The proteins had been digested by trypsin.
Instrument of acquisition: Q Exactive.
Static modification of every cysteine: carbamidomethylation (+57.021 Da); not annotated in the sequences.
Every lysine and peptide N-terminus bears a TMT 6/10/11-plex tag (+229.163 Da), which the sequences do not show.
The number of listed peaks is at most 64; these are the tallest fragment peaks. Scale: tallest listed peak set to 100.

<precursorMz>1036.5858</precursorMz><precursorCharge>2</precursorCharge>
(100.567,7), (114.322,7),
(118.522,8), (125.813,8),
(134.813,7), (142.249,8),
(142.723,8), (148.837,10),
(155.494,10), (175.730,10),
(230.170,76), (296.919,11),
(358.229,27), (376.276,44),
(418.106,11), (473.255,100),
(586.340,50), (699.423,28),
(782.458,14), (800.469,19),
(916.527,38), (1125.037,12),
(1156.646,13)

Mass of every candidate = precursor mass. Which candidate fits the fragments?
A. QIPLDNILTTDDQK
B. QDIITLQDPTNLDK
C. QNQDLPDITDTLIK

(B)

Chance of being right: 0.99
Peak annotations: 230.170 intact tag; 358.229 b1+; 376.276 y1+; 473.255 b2+; 586.340 b3+; 699.423 b4+; 782.458 b5-H2O+; 800.469 b5+; 916.527 y6+; 1156.646 b8+